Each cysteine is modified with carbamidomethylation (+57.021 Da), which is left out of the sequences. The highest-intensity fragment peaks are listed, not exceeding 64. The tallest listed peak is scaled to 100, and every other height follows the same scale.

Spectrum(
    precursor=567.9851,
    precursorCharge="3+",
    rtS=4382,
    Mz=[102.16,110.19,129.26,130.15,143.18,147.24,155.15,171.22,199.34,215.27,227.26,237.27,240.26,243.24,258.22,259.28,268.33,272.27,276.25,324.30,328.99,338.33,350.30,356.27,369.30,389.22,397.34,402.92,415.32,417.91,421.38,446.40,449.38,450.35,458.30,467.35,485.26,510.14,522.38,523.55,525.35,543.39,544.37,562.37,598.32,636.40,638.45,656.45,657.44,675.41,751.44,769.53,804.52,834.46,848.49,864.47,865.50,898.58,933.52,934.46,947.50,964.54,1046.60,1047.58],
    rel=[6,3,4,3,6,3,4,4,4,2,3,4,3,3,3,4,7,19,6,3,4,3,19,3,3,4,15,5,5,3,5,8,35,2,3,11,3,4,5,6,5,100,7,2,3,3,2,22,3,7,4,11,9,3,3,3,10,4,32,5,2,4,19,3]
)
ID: LVHVPEEELLPGLEK 99%
PTMs: none
Molecular formula: C78H128N18O24
Precursor mass error: -0.8 ppm
Matched intensity: 69%
Bonds covered: 11 of 14
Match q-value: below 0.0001
Order not shown by the fragments: L1-H3, P5-E6
Interpreted peaks: Imm-H (110.19); y1 (147.24); y2-H2O (258.22); y5++ (272.27); y2 (276.25); b3 (350.30); y3 (389.22); b7++ (402.92); a4 (421.38); y4 (446.40); b4 (449.38); b4 iso1 (450.35); b8++ (467.35); y5-H2O (525.35); y5 (543.39); y5 iso1 (544.37); y6-H2O (638.45); y6 (656.45); b6 (675.41); y7 (769.53); b7 (804.52); y8 (898.58); b8 (933.52); b8 iso1 (934.46); b9 (1046.60); b9 iso1 (1047.58)

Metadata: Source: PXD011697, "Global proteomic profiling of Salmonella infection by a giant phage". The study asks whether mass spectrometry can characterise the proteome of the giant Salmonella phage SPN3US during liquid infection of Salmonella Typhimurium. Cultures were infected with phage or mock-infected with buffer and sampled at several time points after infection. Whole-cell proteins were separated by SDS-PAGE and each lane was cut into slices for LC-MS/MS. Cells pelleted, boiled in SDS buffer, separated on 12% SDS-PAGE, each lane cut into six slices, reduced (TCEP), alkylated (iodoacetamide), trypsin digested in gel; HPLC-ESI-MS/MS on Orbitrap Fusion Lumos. Experimental condition: organism: Salmonella enterica serovar Typhimurium; material: cells; medium: M9CA medium with glucose. The proteins were cleaved with trypsin. Tandem mass spectra were obtained on Orbitrap Fusion Lumos. MS2 resolution: low (0.5 m/z tolerance).